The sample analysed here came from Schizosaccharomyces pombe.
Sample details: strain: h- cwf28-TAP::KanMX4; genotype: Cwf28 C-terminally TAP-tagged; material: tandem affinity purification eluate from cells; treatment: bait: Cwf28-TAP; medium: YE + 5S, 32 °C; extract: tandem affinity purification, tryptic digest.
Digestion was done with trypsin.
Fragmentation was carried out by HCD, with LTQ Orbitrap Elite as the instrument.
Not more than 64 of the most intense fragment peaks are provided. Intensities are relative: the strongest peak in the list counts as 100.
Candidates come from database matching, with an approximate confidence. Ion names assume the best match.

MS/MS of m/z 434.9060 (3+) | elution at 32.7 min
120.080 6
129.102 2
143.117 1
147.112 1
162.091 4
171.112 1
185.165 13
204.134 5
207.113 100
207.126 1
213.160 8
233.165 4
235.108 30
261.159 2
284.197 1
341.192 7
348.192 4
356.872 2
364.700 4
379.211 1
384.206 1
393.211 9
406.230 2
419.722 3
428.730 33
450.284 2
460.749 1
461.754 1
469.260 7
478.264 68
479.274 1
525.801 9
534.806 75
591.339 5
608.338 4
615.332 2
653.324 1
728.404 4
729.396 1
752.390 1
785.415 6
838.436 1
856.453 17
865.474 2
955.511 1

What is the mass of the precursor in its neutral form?
In daltons, 1301.696, from (m/z − 1.00728) × 3.

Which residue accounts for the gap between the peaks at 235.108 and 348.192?
Delta = 113.084; match: leucine or isoleucine (L/I) (residue mass 113.084).

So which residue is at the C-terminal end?
K, lysine.

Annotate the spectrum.
147.112 [y1+], 204.134 [y2+], 341.192 [y3+], 591.339 [y5+], 364.700 [y6++], 785.415 [y7+], 393.211 [y7++], 856.453 [y8+], 428.730 [y8++], 478.264 [y9++], 534.806 [y10++], 356.872 [y10+++], 608.338 [y11++], 235.108 [b2+], 348.192 [b3+], 129.102 [y1-H2O+], 207.113 [a2+], 143.117 [int. VA-CO], 171.112 [int. VA], 185.165 [int. IV-CO], 213.160 [int. IV], 233.165 [int. FI-CO], 261.159 [int. FI], 284.197 [int. IVA], 379.211 [int. AGHL], 120.080 [immonium F]

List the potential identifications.
SFIVAGHLHHGK
How sure: very strong, 99%